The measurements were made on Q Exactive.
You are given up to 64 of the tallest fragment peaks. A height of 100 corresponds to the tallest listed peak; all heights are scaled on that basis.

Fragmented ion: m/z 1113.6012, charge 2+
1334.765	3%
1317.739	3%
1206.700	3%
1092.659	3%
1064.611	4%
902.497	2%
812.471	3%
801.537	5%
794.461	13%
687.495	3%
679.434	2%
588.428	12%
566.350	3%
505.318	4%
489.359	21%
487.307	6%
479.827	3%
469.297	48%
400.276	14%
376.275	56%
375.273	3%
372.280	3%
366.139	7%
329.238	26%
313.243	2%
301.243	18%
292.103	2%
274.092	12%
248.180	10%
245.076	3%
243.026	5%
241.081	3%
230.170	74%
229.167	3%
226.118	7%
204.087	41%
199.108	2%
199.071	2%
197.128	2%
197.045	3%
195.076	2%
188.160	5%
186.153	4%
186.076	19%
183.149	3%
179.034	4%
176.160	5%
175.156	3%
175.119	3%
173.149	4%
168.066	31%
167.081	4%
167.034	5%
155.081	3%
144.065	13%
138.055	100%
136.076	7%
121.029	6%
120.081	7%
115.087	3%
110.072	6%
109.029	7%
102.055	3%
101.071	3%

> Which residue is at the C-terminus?
Lysine, K.

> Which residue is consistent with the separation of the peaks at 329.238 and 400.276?
Delta = 71.038; match: alanine (A) (residue mass 71.037).

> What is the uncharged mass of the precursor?
2225.188 Da, obtained as 2 × (m/z − 1.00728).

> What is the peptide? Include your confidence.
[+229.1629]-VAS[+79.9663]PLDQNGSFNVVIK[+229.1629], near certain, 99%

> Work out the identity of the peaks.
101.071 = immonium Q, 120.081 = immonium F, 230.170 = tag ion, 301.243 = a1, 329.238 = b1, 372.280 = a2, 376.275 = y1, 400.276 = b2, 469.297 = b3-H3PO4, 489.359 = y2, 566.350 = b4-H3PO4, 588.428 = y3, 679.434 = b5-H3PO4, 687.495 = y4, 794.461 = b6-H3PO4, 801.537 = y5, 1064.611 = precursor-H3PO4 2+, 1092.659 = y8, 1206.700 = y9, 1317.739 = y10-NH3, 1334.765 = y10